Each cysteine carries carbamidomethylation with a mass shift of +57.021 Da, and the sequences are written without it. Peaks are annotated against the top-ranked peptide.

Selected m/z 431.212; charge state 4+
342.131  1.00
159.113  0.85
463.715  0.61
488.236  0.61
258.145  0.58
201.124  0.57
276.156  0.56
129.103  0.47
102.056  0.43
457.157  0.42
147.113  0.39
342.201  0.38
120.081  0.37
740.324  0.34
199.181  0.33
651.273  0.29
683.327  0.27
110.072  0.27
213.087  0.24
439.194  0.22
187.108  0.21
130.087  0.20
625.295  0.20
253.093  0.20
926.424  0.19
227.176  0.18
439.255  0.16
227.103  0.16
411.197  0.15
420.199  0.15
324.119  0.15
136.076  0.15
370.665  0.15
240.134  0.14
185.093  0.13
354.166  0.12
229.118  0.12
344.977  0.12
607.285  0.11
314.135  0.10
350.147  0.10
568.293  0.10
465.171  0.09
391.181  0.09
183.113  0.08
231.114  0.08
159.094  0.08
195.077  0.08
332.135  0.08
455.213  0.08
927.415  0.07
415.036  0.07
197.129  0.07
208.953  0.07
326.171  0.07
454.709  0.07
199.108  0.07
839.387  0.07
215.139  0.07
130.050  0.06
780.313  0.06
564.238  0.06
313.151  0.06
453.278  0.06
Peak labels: 147.113 y1 +K; 276.156 y2 +E; 391.181 y3 +D; 488.236 y4 +P; 625.295 y5 +H; 313.151 y5²⁺; 740.324 y6 +D; 370.665 y6²⁺; 839.387 y7 +V; 420.199 y7²⁺; 926.424 y8 +S; 463.715 y8²⁺; 227.176 b2 +LL; 342.201 b3 +D; 439.255 b4 +P; 568.293 b5 +E; 683.327 b6 +D; 129.103 y1-H2O; 130.087 y1-NH3; 258.145 y2-H2O; 607.285 y5-H2O; 411.197 y7-H2O²⁺; 454.709 y8-H2O²⁺; 199.181 a2; 159.113 internal SV-CO; 183.113 internal IS-H2O; 185.093 internal DP-CO; 187.108 internal SV; 199.108 internal PE-CO; 201.124 internal IS; 213.087 internal DP; 227.103 internal PE; 229.118 internal LD; 253.093 internal DH; 324.119 internal DPE-H2O; 326.171 internal LDP; 342.131 internal DPE; 350.147 internal DHP; 439.194 internal SVDH; 455.213 internal LDPE; 457.157 internal DPED; 465.171 internal DHPD; 102.056 immonium E; 110.072 immonium H
Suggested sequence: LLDPEDISVDHPDEK
Probability: 0.99
Elemental formula: C74H116N18O29; Theoretical neutral mass: 1720.8156 Da; Share of listed intensity explained: 84%; Bonds covered: 13 of 14; Organism: Homo sapiens; Measured neutral mass: 1720.819 Da; Stretches of unproven order: none

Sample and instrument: Species of origin: Homo sapiens. Conditions of this sample: material: colorectal tissue, microdissected cells (FFPE); clinical group: adenoma. The digest was prepared with trypsin. The peptide ions were fragmented by HCD.